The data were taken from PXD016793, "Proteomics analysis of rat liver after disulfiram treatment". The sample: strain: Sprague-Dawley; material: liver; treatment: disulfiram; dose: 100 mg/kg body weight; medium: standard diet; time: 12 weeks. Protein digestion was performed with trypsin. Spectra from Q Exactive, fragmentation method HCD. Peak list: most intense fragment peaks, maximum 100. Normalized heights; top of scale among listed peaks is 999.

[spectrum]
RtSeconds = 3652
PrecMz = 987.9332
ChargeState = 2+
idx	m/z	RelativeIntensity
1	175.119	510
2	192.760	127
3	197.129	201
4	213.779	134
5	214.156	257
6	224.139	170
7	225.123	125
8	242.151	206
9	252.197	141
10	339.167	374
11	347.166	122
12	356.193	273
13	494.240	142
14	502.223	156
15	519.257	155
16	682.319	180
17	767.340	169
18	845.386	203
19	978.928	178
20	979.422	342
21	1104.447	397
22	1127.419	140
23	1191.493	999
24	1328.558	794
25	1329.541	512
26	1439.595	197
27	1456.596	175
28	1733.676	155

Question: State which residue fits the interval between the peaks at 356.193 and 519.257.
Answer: A difference of 163.064 is observed; it matches tyrosine (Y), residue mass 163.063.

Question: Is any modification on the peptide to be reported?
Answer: No, there is none to report.

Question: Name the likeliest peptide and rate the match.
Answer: QLNYQHSDGSYSTFGDR, probability 0.99

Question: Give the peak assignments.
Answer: 175.119 y1+; 214.156 a2+; 224.139 b2-H2O+; 225.123 b2-NH3+; 242.151 b2+; 339.167 b3-NH3+; 347.166 y3+; 356.193 b3+; 494.240 y4+; 502.223 b4-NH3+; 519.257 b4+; 682.319 y6+; 767.340 b6-NH3+; 845.386 y7+; 978.928 precursor-H2O++; 979.422 precursor-NH3++; 1104.447 y10+; 1191.493 y11+; 1328.558 y12+; 1439.595 y13-NH3+; 1456.596 y13+

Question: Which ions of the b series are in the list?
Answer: b2, b3 and b4.

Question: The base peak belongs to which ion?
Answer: m/z 1191.493 represents y11+, namely the last 11 residues (SDGSYSTFGDR), charge 1+.